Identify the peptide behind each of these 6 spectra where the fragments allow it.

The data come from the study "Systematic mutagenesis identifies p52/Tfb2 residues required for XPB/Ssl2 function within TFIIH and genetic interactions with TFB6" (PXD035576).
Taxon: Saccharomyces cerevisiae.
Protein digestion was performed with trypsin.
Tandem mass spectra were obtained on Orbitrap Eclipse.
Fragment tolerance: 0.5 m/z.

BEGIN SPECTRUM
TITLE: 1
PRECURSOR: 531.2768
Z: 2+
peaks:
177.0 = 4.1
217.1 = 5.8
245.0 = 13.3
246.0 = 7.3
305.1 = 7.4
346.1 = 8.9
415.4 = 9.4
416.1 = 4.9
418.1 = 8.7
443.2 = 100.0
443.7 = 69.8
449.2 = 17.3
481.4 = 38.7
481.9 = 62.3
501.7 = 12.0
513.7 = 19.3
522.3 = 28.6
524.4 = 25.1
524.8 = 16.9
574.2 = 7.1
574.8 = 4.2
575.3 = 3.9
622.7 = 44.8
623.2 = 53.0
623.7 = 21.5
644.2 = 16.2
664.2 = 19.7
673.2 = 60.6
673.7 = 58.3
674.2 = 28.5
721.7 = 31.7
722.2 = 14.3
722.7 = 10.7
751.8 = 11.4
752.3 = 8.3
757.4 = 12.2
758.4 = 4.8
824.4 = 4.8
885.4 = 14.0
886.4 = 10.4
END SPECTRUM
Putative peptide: IINSSEIQSA
Conf.: medium
Next best: none
Fragment assignments: 177.0 [y2], 305.1 [y3], 418.1 [y4], 522.3 [p-H2O 2+], 644.2 [b6], 757.4 [b7], 758.4 [b7 isotope], 885.4 [b8]

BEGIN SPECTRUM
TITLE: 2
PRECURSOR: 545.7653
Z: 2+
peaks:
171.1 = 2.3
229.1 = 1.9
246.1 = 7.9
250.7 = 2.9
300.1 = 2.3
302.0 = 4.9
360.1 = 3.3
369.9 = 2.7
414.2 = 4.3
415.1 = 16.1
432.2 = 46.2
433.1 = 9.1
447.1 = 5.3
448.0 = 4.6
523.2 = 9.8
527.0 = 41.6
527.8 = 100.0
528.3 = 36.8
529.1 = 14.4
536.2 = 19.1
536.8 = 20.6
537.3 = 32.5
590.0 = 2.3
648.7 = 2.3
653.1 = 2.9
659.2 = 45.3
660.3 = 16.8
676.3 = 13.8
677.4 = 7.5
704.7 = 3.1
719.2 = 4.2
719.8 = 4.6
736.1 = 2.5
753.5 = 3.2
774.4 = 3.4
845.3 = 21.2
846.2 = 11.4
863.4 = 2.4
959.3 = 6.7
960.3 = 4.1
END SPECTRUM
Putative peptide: DGEIMLWNL
Conf.: high
Next best: none
Fragment assignments: 229.1 [y2-NH3], 246.1 [y2], 302.0 [b3], 414.2 [y3-H2O], 415.1 [b4], 432.2 [y3], 433.1 [y3 isotope], 536.8 [p-H2O 2+], 659.2 [b6], 660.3 [b6 isotope], 676.3 [y5], 677.4 [y5 isotope], 845.3 [b7], 846.2 [b7 isotope], 959.3 [b8], 960.3 [b8 isotope]

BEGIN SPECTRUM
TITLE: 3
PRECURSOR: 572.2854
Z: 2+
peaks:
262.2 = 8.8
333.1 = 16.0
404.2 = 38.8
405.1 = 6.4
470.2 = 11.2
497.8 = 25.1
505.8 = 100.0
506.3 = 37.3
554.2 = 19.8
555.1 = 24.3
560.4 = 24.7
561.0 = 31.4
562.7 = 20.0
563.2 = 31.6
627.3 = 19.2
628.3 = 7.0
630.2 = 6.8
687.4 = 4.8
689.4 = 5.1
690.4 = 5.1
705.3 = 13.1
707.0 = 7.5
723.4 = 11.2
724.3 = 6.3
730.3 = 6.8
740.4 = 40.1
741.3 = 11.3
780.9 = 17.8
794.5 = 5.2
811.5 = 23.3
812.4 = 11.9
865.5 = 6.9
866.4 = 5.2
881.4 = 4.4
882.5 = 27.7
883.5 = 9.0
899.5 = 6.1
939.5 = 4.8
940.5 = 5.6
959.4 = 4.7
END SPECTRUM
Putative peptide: EQAANLIAAGAD
Conf.: high
Next best: none
Fragment assignments: 262.2 [y3], 333.1 [y4], 404.2 [y5], 405.1 [y5 isotope], 563.2 [p-H2O 2+], 627.3 [b6], 628.3 [b6 isotope], 630.2 [y7], 723.4 [b7-NH3], 724.3 [b7-NH3 isotope], 740.4 [b7], 741.3 [b7 isotope], 794.5 [b8-NH3], 811.5 [b8], 812.4 [b8 isotope], 865.5 [b9-NH3], 882.5 [b9], 883.5 [b9 isotope], 939.5 [b10]

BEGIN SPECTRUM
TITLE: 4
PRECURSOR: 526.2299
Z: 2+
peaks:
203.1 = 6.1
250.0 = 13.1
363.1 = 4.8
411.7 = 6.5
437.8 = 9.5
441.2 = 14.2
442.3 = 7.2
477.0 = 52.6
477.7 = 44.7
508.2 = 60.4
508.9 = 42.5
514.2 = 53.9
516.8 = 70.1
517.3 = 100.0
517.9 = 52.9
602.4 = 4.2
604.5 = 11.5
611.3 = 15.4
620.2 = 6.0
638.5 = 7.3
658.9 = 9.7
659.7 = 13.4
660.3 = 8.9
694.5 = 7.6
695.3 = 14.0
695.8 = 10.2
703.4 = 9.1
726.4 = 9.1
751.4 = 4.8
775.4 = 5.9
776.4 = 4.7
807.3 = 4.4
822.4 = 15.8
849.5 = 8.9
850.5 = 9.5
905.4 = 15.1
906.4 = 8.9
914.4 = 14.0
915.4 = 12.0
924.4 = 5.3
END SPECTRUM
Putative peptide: HGMDFTTDK
Conf.: fairly high
Next best: none
Fragment assignments: 363.1 [y3], 441.2 [b4], 517.3 [p-H2O 2+], 611.3 [y5], 726.4 [y6], 905.4 [b8], 906.4 [b8 isotope], 914.4 [y8]

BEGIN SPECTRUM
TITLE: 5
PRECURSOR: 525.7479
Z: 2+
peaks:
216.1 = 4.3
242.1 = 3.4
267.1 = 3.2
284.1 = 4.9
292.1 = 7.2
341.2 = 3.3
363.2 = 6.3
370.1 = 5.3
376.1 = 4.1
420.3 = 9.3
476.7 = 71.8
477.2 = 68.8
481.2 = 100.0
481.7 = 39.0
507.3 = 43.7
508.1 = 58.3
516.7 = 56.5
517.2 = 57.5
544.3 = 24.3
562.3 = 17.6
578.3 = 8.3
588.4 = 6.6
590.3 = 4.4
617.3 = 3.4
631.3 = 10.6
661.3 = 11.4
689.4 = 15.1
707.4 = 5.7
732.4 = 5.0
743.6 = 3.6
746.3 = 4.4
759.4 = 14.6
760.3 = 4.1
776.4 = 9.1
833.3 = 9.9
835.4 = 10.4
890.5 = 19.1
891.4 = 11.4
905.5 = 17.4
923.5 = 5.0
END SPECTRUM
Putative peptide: SKQEASQMAA
Conf.: high
Next best: none
Fragment assignments: 216.1 [b2], 292.1 [y3], 420.3 [y4], 481.2 [b9 2+], 507.3 [y5], 517.2 [p-H2O 2+], 544.3 [b5], 578.3 [y6], 631.3 [b6], 707.4 [y7], 759.4 [b7], 760.3 [b7 isotope], 835.4 [y8], 890.5 [b8], 891.4 [b8 isotope]

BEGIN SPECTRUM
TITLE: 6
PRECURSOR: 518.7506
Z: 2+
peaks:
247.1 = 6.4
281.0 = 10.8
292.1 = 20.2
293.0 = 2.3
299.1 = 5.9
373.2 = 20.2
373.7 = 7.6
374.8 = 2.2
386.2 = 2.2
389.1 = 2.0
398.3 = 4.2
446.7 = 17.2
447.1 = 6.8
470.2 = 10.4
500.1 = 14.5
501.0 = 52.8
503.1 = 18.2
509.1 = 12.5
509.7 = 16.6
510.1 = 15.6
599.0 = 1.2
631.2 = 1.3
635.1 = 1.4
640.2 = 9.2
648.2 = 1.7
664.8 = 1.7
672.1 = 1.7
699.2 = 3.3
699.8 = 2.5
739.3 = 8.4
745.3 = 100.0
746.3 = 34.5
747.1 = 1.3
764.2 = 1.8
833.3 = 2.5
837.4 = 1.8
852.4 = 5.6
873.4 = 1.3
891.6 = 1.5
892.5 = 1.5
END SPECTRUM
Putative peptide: SGFPVTEDGK
Conf.: medium
Next best: none
Fragment assignments: 292.1 [b3], 373.2 [y7 2+], 389.1 [b4], 446.7 [y8 2+], 470.2 [b5-H2O], 509.7 [p-H2O 2+], 745.3 [y7], 746.3 [y7 isotope], 833.3 [b8]